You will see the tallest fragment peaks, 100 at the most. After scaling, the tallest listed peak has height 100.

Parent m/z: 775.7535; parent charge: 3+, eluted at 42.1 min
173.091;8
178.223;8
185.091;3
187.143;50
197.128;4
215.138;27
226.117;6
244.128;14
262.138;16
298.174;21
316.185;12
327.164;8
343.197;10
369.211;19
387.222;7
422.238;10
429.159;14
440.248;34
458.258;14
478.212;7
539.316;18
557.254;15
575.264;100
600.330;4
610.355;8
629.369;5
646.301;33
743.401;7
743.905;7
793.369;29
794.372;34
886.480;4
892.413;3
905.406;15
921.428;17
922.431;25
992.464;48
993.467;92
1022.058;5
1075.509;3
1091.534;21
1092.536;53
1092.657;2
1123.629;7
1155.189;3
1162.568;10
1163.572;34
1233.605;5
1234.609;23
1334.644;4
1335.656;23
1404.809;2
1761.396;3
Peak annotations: 600.33 y5, 1123.63 y10, 743.40 y13++ +PQH, 185.09 b2 +SP, 743.91 y13++ isotope
Peptide: SPVGSDVVVPQHPVLDVPVEQK
Est. probability: 60%
Alternatives: none close
Observed mass: 2324.239 Da
Probably co-isolated: TLTAAVAQFAPSEDK (2+), giving 215.14 b2, 262.14 y2, 316.19 b3, 387.22 b4, 458.26 b5, 478.21 y4, 575.26 y5, 646.30 y6, 793.37 y7, 921.43 y8, 992.46 y9, 1091.53 y10, 1162.57 y11, 1233.61 y12

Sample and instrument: Origin (species): Mycolicibacterium smegmatis. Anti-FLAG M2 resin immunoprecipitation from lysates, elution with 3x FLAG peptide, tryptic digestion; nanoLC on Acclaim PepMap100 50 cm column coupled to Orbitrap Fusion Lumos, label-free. Recorded for this sample: material: cells; genotype: wild type (untagged); time: stationary phase (24 h); medium: Middlebrook 7H9 with 0.2% glycerol and 0.05% Tween 80; extract: anti-FLAG immunoprecipitation eluate. The protease used was trypsin. The instrument was Orbitrap Fusion Lumos, and the fragmentation method was HCD.